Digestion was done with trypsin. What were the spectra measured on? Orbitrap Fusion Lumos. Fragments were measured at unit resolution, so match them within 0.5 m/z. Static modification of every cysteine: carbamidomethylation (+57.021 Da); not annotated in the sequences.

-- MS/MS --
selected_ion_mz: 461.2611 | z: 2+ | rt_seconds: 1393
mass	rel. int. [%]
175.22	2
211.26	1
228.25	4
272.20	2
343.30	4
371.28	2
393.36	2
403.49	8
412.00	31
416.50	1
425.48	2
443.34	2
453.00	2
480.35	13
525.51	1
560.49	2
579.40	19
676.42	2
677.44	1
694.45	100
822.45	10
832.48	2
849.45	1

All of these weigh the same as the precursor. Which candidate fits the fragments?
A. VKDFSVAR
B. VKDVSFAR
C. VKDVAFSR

Pick B, VKDVSFAR. How many b and y ions match? 8 for A, 10 for B and 8 for C.

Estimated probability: 99%
Matched peaks: y1 (175.22) | b2-NH3 (211.26) | b3 (343.30) | y3 (393.36) | y7^2 (412.00) | b4-NH3 (425.48) | y4 (480.35) | y5 (579.40) | y6 (694.45) | y7 (822.45)